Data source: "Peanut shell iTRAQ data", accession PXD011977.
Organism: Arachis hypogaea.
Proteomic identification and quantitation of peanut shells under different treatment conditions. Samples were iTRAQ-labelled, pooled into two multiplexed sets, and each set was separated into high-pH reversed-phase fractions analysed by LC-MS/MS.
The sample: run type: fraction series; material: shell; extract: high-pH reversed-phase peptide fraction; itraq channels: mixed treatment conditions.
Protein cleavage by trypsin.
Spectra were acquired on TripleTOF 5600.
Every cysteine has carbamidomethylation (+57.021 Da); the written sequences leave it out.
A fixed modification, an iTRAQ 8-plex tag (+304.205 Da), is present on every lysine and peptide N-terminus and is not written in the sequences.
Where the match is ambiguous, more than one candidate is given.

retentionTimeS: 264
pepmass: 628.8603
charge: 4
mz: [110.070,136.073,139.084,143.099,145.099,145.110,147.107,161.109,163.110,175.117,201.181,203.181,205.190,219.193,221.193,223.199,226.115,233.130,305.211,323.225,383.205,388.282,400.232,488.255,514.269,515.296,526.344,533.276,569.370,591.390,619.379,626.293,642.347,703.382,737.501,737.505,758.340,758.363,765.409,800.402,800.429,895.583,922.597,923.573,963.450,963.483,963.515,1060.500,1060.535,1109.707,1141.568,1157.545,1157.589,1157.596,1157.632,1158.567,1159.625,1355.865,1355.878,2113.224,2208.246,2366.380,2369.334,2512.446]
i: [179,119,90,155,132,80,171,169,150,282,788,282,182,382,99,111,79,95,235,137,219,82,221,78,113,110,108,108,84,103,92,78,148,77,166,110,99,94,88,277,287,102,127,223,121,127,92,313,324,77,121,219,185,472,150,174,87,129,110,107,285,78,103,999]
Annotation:
- y9, 1060.50
- y1, 175.12
- y7, 800.40
- tag ion, 305.21
- b3, 923.57
- y3, 400.23
- y3-17, 383.21
- y10, 1157.59
- y8, 963.45
- y4, 514.27
- b4, 1355.88
- b1, 737.51
- b11, 2113.22
- a3, 895.58
Proposed sequence: KGEKPPYGTQNPQR
Confidence in the match: very strong, 99%
Elemental formula: C90[13C]21H182N31[15N]3O31; Precursor mass error: -8.1 ppm; Share of listed intensity explained: 23%; Bond coverage: 9 of 13; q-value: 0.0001; Source protein: NADH dehydrogenase [ubiquinone] flavoprotein 2 (Ahy_A07g033273, A0A445C8V8); Neutral mass: 2511.412 Da; Order taken from the database: G2-E3, G8-Q10, P12-Q13